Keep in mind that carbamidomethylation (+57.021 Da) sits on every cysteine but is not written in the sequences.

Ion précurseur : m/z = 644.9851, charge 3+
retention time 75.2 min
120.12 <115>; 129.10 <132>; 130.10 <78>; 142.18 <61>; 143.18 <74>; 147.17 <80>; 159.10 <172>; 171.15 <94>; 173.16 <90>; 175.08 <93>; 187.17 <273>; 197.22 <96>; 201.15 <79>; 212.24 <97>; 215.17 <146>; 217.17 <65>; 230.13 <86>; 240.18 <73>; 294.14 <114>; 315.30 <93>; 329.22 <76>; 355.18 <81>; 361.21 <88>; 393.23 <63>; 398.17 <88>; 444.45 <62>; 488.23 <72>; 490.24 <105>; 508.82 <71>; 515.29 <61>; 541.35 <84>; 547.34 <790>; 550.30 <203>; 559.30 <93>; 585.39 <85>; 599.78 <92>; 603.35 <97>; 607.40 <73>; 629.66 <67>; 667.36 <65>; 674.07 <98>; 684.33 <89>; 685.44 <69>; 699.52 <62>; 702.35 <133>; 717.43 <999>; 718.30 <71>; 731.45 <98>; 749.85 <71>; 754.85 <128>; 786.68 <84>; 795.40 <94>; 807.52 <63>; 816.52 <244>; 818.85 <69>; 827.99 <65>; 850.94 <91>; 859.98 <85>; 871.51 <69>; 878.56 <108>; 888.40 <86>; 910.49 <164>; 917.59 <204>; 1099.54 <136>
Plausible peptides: {"AGSSANDVWQTVAVGESVR": "99%"}
Modifications: none; Intensity explained: 52%; Bonds covered: 12 of 18; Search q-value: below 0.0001; Protein: Putative major capsid protein (SPN3US_0075, G5DEG8); Measured neutral mass: 1931.933 Da; Order not fixed by the main ion series: A1-G2, S3-N6, A13-V14, S17-V18
Peak assignments: 175.08 -> y1 | 361.21 -> y3 | 490.24 -> y4 | 547.34 -> y5 | 717.43 -> y7 | 816.52 -> y8 | 917.59 -> y9 | 129.10 -> b2 | 488.23 -> b6 | 603.35 -> b7 | 702.35 -> b8 | 888.40 -> b9 | 508.82 -> b10^2 | 559.30 -> b11^2 | 699.52 -> y7-H2O | 607.40 -> y11-H2O^2 | 684.33 -> b8-H2O | 1099.54 -> b11-H2O | 550.30 -> b11-H2O^2 | 599.78 -> b12-H2O^2 | 159.10 -> Imm-W | 718.30 -> y7 iso1

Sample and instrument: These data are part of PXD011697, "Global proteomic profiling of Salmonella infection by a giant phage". The sample comes from Salmonella phage SPN3US. Sample details: material: cells; medium: M9CA medium with glucose. Proteolytic enzyme: trypsin. The experiment used Orbitrap Fusion Lumos as its mass spectrometer. Expect fragment mass errors of up to 0.5 m/z.